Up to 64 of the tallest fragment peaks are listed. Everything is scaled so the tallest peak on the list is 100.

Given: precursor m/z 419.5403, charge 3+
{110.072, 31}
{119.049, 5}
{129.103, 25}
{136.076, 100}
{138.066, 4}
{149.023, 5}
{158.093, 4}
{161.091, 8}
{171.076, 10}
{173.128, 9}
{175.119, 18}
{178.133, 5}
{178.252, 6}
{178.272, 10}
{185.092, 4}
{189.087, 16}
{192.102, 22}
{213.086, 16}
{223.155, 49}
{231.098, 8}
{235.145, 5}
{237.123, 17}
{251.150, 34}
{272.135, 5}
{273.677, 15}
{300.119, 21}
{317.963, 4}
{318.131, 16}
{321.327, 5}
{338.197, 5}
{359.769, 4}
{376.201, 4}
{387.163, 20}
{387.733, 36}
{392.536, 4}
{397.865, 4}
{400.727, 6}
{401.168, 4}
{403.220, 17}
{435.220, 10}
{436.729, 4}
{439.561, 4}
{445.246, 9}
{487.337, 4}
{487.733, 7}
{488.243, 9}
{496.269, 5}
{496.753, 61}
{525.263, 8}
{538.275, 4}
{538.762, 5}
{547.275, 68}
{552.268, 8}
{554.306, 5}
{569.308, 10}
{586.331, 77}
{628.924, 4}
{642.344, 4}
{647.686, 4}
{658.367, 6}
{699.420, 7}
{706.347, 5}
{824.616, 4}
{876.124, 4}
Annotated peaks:
mz,ion
175.119,y1+ +R
273.677,y4++ +KRS
338.197,y5++ +E
387.733,y6++ +V
445.246,y7++ +D
496.753,y8++ +C
547.275,y9++ +T
158.093,y1-NH3+
658.367,y5-NH3+
436.729,y7-NH3++
488.243,y8-NH3++
538.275,y9-H2O++
538.762,y9-NH3++
237.123,a2+
136.076,immonium Y
Proposed sequence: YTCDVEKRSR
Estimated confidence: 99%
Modifications: none; Theoretical neutral mass: 1255.5979 Da; Intensity explained: 40%; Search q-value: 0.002; Protein: Band 4.1-like protein 3 (EPB41L3, Q9Y2J2); Protein positions: 122-131; Protein's organism: Homo sapiens; Neutral mass: 1255.599 Da; Residues the ladder does not order: K7-S9

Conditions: The sample comes from Homo sapiens. Sample conditions: clinical group: acute myeloid leukemia; extract: HLA-bound peptides (immunoprecipitation). No protease digestion was performed before the peptides were measured. The experiment used HCD for fragmentation.